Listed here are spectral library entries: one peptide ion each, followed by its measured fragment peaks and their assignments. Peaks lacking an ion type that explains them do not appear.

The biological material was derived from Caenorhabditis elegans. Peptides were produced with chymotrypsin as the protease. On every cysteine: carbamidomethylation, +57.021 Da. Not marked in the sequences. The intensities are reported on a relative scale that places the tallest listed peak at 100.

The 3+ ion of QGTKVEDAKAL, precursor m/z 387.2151
mass_to_charge:132.102 height:41 label:y1, mass_to_charge:168.077 height:33 label:b2-H2O, mass_to_charge:203.139 height:27 label:y2, mass_to_charge:269.125 height:25 label:b3-H2O, mass_to_charge:331.234 height:43 label:y3, mass_to_charge:397.220 height:26 label:b4-H2O,
mass_to_charge:402.272 height:28 label:y4, mass_to_charge:496.288 height:16 label:b5-H2O, mass_to_charge:497.272 height:100 label:b5-NH3, mass_to_charge:517.298 height:18 label:y5, mass_to_charge:628.330 height:12 label:y6-H2O, mass_to_charge:740.357 height:22 label:b7-H2O,
mass_to_charge:811.395 height:16 label:b8-H2O
How sure: 0.99

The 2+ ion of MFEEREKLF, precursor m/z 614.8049
mass_to_charge:120.081 height:28 label:imm F, mass_to_charge:166.086 height:18 label:y1, mass_to_charge:249.124 height:4 label:internal FE-CO, mass_to_charge:251.122 height:100 label:a2, mass_to_charge:277.118 height:8 label:internal FE, mass_to_charge:279.116 height:14 label:b2,
mass_to_charge:279.171 height:12 label:y2, mass_to_charge:371.229 height:4 label:internal EKL, mass_to_charge:407.265 height:3 label:y3, mass_to_charge:408.159 height:5 label:b3, mass_to_charge:414.247 height:5 label:internal REK, mass_to_charge:415.194 height:4 label:internal EER,
mass_to_charge:475.723 height:2 label:b7²⁺, mass_to_charge:543.290 height:16 label:internal EREK, mass_to_charge:562.263 height:4 label:internal FEER, mass_to_charge:692.410 height:9 label:y5, mass_to_charge:693.304 height:7 label:b5, mass_to_charge:794.351 height:5 label:a6,
mass_to_charge:803.435 height:7 label:y6-H2O, mass_to_charge:821.452 height:25 label:y6, mass_to_charge:822.348 height:5 label:b6, mass_to_charge:932.484 height:24 label:y7-H2O, mass_to_charge:950.439 height:28 label:b7, mass_to_charge:950.497 height:36 label:y7,
mass_to_charge:1035.531 height:20 label:a8, mass_to_charge:1045.515 height:15 label:b8-H2O, mass_to_charge:1063.525 height:34 label:b8, mass_to_charge:1097.562 height:43 label:y8
How sure: 0.99

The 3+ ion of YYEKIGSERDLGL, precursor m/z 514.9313
mass_to_charge:132.102 height:6 label:y1, mass_to_charge:136.076 height:100 label:imm Y, mass_to_charge:171.113 height:2 label:y2-H2O, mass_to_charge:189.124 height:4 label:y2, mass_to_charge:240.134 height:22 label:internal EK-H2O, mass_to_charge:242.186 height:2 label:internal KI,
mass_to_charge:258.145 height:5 label:internal EK, mass_to_charge:265.119 height:10 label:internal YE-CO, mass_to_charge:293.113 height:5 label:internal YE, mass_to_charge:299.139 height:31 label:a2, mass_to_charge:327.134 height:5 label:b2, mass_to_charge:353.219 height:4 label:internal EKI-H2O,
mass_to_charge:371.229 height:7 label:internal EKI, mass_to_charge:421.209 height:3 label:b7²⁺, mass_to_charge:534.293 height:6 label:internal YEKI, mass_to_charge:573.336 height:4 label:y5, mass_to_charge:702.379 height:3 label:y6, mass_to_charge:789.411 height:11 label:y7,
mass_to_charge:828.421 height:8 label:y8-H2O, mass_to_charge:846.433 height:76 label:y8, mass_to_charge:941.508 height:2 label:y9-H2O, mass_to_charge:959.517 height:55 label:y9, mass_to_charge:1087.612 height:22 label:y10, mass_to_charge:1198.643 height:4 label:y11-H2O,
mass_to_charge:1216.655 height:3 label:y11, mass_to_charge:1241.578 height:2 label:b10, mass_to_charge:1379.720 height:6 label:y12
How sure: 0.99

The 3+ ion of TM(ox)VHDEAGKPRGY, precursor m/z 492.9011
mass_to_charge:136.076 height:5 label:imm Y, mass_to_charge:182.081 height:4 label:y1, mass_to_charge:185.092 height:12 label:b2-CH4SO, mass_to_charge:186.124 height:22 label:internal GK, mass_to_charge:209.140 height:7 label:internal VH-CO, mass_to_charge:237.134 height:25 label:internal VH,
mass_to_charge:245.077 height:5 label:internal DE, mass_to_charge:246.632 height:5 label:y4²⁺, mass_to_charge:249.090 height:21 label:b2, mass_to_charge:253.093 height:22 label:internal HD, mass_to_charge:254.161 height:7 label:internal PR, mass_to_charge:284.161 height:4 label:b3-CH4SO,
mass_to_charge:339.190 height:5 label:y6²⁺, mass_to_charge:352.162 height:11 label:internal VHD, mass_to_charge:364.125 height:7 label:internal HDE-H2O, mass_to_charge:382.136 height:8 label:internal HDE, mass_to_charge:395.205 height:7 label:y3, mass_to_charge:421.219 height:5 label:b4-CH4SO,
mass_to_charge:453.173 height:4 label:internal HDEA, mass_to_charge:475.230 height:11 label:y4-NH3, mass_to_charge:481.203 height:5 label:internal VHDE, mass_to_charge:536.248 height:8 label:b5-CH4SO, mass_to_charge:600.245 height:12 label:b5, mass_to_charge:620.353 height:9 label:y5,
mass_to_charge:665.291 height:7 label:b6-CH4SO, mass_to_charge:677.374 height:43 label:y6, mass_to_charge:729.289 height:13 label:b6, mass_to_charge:748.411 height:42 label:y7, mass_to_charge:793.352 height:4 label:b8-CH4SO, mass_to_charge:859.444 height:7 label:y8-H2O,
mass_to_charge:877.454 height:33 label:y8, mass_to_charge:975.455 height:5 label:y9-NH3, mass_to_charge:992.480 height:66 label:y9, mass_to_charge:1111.529 height:5 label:y10-H2O, mass_to_charge:1129.540 height:100 label:y10, mass_to_charge:1228.609 height:29 label:y11,
mass_to_charge:1311.647 height:8 label:y12-CH4SO, mass_to_charge:1375.646 height:4 label:y12
How sure: 0.99

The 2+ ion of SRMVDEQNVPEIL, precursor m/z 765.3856
mass_to_charge:132.102 height:2 label:y1, mass_to_charge:197.128 height:2 label:internal VP, mass_to_charge:199.108 height:18 label:internal PE-CO, mass_to_charge:215.139 height:2 label:internal EI-CO, mass_to_charge:227.103 height:66 label:internal PE, mass_to_charge:243.109 height:2 label:internal QN,
mass_to_charge:243.134 height:2 label:internal EI, mass_to_charge:245.077 height:2 label:internal DE, mass_to_charge:245.186 height:11 label:y2, mass_to_charge:258.109 height:1 label:internal EQ, mass_to_charge:326.173 height:1 label:internal VPE, mass_to_charge:340.187 height:22 label:internal PEI,
mass_to_charge:358.155 height:1 label:b3-NH3, mass_to_charge:374.229 height:2 label:y3, mass_to_charge:440.217 height:1 label:internal NVPE, mass_to_charge:446.257 height:2 label:a4, mass_to_charge:453.271 height:3 label:y4-H2O, mass_to_charge:471.282 height:19 label:y4,
mass_to_charge:472.203 height:3 label:b8-NH3²⁺, mass_to_charge:474.250 height:6 label:b4, mass_to_charge:480.715 height:5 label:b8²⁺, mass_to_charge:521.734 height:1 label:b9-NH3²⁺, mass_to_charge:589.277 height:20 label:b5, mass_to_charge:690.325 height:1 label:a6,
mass_to_charge:718.320 height:10 label:b6, mass_to_charge:818.383 height:2 label:a7, mass_to_charge:846.378 height:14 label:b7, mass_to_charge:932.426 height:14 label:a8, mass_to_charge:942.407 height:1 label:b8-H2O, mass_to_charge:943.398 height:5 label:b8-NH3,
mass_to_charge:960.421 height:67 label:b8, mass_to_charge:1031.494 height:100 label:a9, mass_to_charge:1042.463 height:4 label:b9-NH3, mass_to_charge:1059.489 height:55 label:b9, mass_to_charge:1257.589 height:16 label:a11, mass_to_charge:1268.561 height:2 label:b11-NH3,
mass_to_charge:1285.585 height:26 label:b11, mass_to_charge:1370.681 height:1 label:a12, mass_to_charge:1398.664 height:1 label:b12
How sure: 0.99

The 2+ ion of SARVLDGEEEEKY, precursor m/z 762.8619
mass_to_charge:131.081 height:2 label:a2, mass_to_charge:136.076 height:4 label:imm Y, mass_to_charge:159.076 height:4 label:b2, mass_to_charge:182.081 height:3 label:y1, mass_to_charge:187.071 height:3 label:internal GE, mass_to_charge:231.098 height:2 label:internal EE-CO,
mass_to_charge:240.134 height:48 label:internal EK-H2O, mass_to_charge:241.082 height:7 label:internal EE-H2O, mass_to_charge:258.145 height:4 label:internal EK, mass_to_charge:259.093 height:8 label:internal EE, mass_to_charge:293.150 height:9 label:y2-NH3, mass_to_charge:298.151 height:9 label:b3-NH3,
mass_to_charge:302.098 height:2 label:internal DGE, mass_to_charge:310.176 height:30 label:y2, mass_to_charge:315.178 height:11 label:b3, mass_to_charge:316.115 height:2 label:internal GEE, mass_to_charge:369.177 height:3 label:internal EEK-H2O, mass_to_charge:370.125 height:3 label:internal EEE-H2O,
mass_to_charge:386.251 height:2 label:a4, mass_to_charge:387.186 height:2 label:internal EEK, mass_to_charge:388.135 height:3 label:internal EEE, mass_to_charge:397.220 height:8 label:b4-NH3, mass_to_charge:414.247 height:5 label:b4, mass_to_charge:414.715 height:3 label:b8²⁺,
mass_to_charge:421.209 height:7 label:y3-H2O, mass_to_charge:439.219 height:6 label:y3, mass_to_charge:499.336 height:5 label:a5, mass_to_charge:510.306 height:3 label:b5-NH3, mass_to_charge:527.331 height:12 label:b5, mass_to_charge:568.263 height:2 label:y4,
mass_to_charge:625.333 height:3 label:b6-NH3, mass_to_charge:642.358 height:100 label:b6, mass_to_charge:699.380 height:12 label:b7, mass_to_charge:800.428 height:13 label:a8, mass_to_charge:828.422 height:46 label:b8, mass_to_charge:883.369 height:5 label:y7,
mass_to_charge:929.469 height:26 label:a9, mass_to_charge:939.453 height:3 label:b9-H2O, mass_to_charge:957.464 height:65 label:b9, mass_to_charge:1058.513 height:47 label:a10, mass_to_charge:1068.498 height:5 label:b10-H2O, mass_to_charge:1086.508 height:75 label:b10,
mass_to_charge:1187.555 height:79 label:a11, mass_to_charge:1197.539 height:7 label:b11-H2O, mass_to_charge:1215.550 height:82 label:b11, mass_to_charge:1343.645 height:3 label:b12
How sure: 0.99